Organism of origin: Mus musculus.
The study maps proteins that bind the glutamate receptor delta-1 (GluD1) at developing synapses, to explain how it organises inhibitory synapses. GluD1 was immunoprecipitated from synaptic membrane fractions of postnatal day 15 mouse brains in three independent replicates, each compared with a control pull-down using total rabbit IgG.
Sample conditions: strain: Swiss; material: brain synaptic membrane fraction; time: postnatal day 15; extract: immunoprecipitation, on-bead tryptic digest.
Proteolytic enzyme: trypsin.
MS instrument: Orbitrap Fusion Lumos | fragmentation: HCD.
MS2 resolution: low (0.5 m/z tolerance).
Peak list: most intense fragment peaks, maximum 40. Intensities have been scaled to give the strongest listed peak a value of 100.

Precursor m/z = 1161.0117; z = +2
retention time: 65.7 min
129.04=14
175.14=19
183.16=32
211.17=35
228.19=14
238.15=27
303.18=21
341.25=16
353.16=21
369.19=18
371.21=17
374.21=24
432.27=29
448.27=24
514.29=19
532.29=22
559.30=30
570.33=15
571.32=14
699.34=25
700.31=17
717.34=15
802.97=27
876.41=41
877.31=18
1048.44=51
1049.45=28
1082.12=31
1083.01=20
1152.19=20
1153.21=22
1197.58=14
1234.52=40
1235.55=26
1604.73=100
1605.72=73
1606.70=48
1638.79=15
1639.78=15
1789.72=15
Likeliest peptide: GTPLYGQPSWWGDAEEDEQR
Confidence: 99%
Alternative assignments: none close
Calculated monoisotopic mass: 2320.0033 Da; Precursor error: +2.4 ppm; Precursor neutral mass: 2320.009 Da; Stretches of unproven order: G1-T2, P3-L4, G6-Q7, P8-W10, G12-D13, A14-D17
Fragment ions: y1 175.14; a3 228.19; b3-H2O 238.15; y2 303.18; a4 341.25; b4 369.19; y3 432.27; b5-H2O 514.29; b5 532.29; b7-H2O 699.34; b7 717.34; y13++ 802.97; y7 876.41; y7 13C 877.31; y9 1048.44; y9 13C 1049.45; y18++ 1082.12; precursor-H2O++ 1152.19; y10 1234.52; y10 13C 1235.55; y13 1604.73; y13 13C 1605.72; y15 1789.72